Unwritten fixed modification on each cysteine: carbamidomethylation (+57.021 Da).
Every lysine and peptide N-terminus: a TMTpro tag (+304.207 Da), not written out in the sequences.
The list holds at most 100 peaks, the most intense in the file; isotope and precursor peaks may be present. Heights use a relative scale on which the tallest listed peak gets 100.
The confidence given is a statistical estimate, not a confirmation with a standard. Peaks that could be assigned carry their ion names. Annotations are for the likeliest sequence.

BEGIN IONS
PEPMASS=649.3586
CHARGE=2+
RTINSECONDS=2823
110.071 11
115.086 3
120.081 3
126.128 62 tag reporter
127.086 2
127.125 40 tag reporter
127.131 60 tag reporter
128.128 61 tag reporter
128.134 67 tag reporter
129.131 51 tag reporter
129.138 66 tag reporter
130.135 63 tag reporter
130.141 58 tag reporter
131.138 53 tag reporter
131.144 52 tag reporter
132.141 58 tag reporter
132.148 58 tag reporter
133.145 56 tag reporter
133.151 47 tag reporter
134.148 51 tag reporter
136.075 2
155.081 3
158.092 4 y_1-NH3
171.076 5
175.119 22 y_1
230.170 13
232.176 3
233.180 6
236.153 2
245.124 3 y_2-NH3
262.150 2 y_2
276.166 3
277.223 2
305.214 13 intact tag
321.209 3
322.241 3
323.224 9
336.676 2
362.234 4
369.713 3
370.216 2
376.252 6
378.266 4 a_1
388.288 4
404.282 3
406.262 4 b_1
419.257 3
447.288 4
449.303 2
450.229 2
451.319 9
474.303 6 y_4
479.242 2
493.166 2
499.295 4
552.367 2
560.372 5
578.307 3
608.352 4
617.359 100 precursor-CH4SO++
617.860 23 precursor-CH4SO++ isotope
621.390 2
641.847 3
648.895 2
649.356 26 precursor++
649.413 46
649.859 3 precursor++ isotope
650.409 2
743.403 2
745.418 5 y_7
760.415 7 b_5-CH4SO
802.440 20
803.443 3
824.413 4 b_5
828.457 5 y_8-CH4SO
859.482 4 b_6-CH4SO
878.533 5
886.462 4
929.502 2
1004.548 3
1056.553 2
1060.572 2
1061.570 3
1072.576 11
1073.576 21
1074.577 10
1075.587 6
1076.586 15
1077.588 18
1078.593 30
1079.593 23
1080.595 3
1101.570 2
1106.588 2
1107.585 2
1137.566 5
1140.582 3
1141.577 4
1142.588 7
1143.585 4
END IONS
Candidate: TM(+15.99)AAEVLSR
Certainty: very likely
Modifications: oxidation on M2; Formula: C48[13C]7H97N13[15N]2O18S; Monoisotopic mass: 1296.7032 Da; Share of listed intensity explained: 74%; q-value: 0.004; Protein: BOS complex subunit NCLN (NCLN, Q969V3); Organism: Homo sapiens; Observed mass: 1296.703 Da; Order not fixed by the main ion series: A3-E5, V6-L7

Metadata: Source species: Homo sapiens. Digestion protease: trypsin. Spectra from Orbitrap Exploris 480, fragmentation method HCD.